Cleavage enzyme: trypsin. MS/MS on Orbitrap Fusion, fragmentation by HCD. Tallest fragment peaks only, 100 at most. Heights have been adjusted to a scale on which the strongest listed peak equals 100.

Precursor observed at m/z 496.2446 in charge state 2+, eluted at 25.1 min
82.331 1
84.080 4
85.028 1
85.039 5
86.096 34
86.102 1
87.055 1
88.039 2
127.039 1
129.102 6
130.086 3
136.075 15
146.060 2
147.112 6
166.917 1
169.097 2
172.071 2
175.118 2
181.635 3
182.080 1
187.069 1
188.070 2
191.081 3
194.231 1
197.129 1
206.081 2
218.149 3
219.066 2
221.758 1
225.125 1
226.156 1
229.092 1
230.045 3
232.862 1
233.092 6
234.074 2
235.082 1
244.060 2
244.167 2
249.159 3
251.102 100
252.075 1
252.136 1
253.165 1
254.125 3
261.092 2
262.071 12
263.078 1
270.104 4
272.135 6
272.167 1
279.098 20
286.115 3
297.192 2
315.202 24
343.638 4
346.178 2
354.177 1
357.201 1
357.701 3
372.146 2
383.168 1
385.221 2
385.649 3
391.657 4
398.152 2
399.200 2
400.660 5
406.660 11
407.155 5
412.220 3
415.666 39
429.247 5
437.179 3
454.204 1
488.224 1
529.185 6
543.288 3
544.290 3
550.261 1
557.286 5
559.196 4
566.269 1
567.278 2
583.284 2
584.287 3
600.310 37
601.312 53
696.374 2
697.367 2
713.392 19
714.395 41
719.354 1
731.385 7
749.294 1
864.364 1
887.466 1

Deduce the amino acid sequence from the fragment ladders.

The precursor at m/z 496.2446 with charge 2+ has a neutral mass of 990.475 Da.

y series, read from the C-terminus, starting from water plus a proton (19.018):
y1 147.112: +128.094 = K
y2 218.149: +71.037 = A
y3 315.202: +97.053 = P
y4 429.247: +114.045 = N
y5 543.288: +114.041 = N
y6 600.310: +57.022 = G
y7 713.392: +113.082 = L/I
Gap between the last y ion and the whole peptide (MH+): 278.09 = a gap, perhaps D + Y, or F + M, or M + M(+15.99)

The steps fix <gap 278.09>LGNNPAK, where a mass stands for residues that they leave open. Any L could be I.

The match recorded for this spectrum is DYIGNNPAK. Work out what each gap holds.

278.09 = DY (calculated 278.090)
Total: 990.477 Da calculated, 990.475 Da from the precursor.

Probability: 99%
Peak assignments: a2 251.10, y6 600.31, imm. L/I 86.10, y3 315.20, b2 279.10, y7 713.39, imm. Y 136.08, y1 147.11, y1-H2O 129.10, y4 429.25, imm. K-NH3 84.08, y2 218.15, internal-GNN 286.12, y1-NH3 130.09, y5 543.29, y4-NH3 412.22, a1 88.04, internal-PA 169.10, internal-GN 172.07, internal-IGNN 399.20, y3-H2O 297.19, y6-NH3 583.28, internal-NN 229.09, imm. N 87.06, internal-GNNP 383.17, y7^2+ 357.20